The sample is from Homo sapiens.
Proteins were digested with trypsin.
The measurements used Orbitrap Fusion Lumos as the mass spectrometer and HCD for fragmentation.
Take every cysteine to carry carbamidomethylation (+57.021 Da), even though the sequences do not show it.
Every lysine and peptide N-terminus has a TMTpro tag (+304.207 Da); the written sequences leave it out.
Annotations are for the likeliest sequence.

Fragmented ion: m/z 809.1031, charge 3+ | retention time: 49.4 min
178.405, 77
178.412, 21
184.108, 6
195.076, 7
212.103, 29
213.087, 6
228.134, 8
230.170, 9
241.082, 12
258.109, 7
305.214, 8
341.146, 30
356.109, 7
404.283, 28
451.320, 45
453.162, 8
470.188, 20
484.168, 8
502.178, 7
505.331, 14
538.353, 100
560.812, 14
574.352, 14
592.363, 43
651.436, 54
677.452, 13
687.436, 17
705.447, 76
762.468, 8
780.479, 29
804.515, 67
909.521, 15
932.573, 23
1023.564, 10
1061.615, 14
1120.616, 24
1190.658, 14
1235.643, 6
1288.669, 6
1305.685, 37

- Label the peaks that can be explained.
  451.320 y1 +K; 538.353 y2 +S; 651.436 y3 +L; 780.479 y4 +E; 909.521 y5 +E; 1023.564 y6 +N; 1120.616 y7 +P; 560.812 y7²⁺; 1235.643 y8 +D; 404.283 b1 +V; 505.331 b2 +T; 592.363 b3 +S; 705.447 b4 +I; 804.515 b5 +V; 932.573 b6 +Q; 1061.615 b7 +E; 1190.658 b8 +E; 1305.685 b9 +D; 762.468 y4-H2O; 574.352 b3-H2O; 687.436 b4-H2O; 1288.669 b9-NH3; 677.452 a4; 184.108 internal PN-CO; 212.103 internal PN; 213.087 internal DP; 228.134 internal VQ; 258.109 internal QE; 341.146 internal PNE; 470.188 internal PNEE; 502.178 internal QEED; 305.214 whole tag

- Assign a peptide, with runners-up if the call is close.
  VTSIVQEEDPNEELSK (0.99)

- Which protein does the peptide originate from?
  Centrosomal protein of 152 kDa (CEP152, O94986), residues 524 to 539.